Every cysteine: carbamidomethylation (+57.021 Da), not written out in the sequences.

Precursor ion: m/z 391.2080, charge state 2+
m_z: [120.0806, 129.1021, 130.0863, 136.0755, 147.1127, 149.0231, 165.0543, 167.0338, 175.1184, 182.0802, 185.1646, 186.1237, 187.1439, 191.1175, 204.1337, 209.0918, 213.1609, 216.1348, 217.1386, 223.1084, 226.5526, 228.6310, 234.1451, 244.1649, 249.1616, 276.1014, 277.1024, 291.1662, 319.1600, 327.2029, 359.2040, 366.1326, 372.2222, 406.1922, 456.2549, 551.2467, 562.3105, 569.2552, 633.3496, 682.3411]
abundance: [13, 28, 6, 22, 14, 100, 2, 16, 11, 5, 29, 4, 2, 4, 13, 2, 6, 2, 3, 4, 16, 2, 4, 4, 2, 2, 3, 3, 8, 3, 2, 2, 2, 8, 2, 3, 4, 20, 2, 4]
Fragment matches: [(147.1127, "y1+"), (204.1337, "y2+"), (319.1600, "y3+"), (406.1922, "y4+"), (569.2552, "y5+"), (682.3411, "y6+"), (213.1609, "b2+"), (129.1021, "y1-H2O+"), (130.0863, "y1-NH3+"), (186.1237, "y2-H2O+"), (551.2467, "y5-H2O+"), (185.1646, "a2+"), (136.0755, "immonium Y")]
Leading candidate: VIYSDGK (99%)
Theoretical neutral mass: 780.4018 Da
Protein: Apolipoprotein N-acyltransferase (lnt, H9UA45)
Precursor neutral mass: 780.401 Da

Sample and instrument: Organism of origin: Fervidobacterium pennivorans DSM 9078. Conditions of this sample: strain: DSM 9078; genome: CP003260. The protein sample was treated with trypsin for digestion. The mass spectrometer used for acquisition was Orbitrap Exploris 480.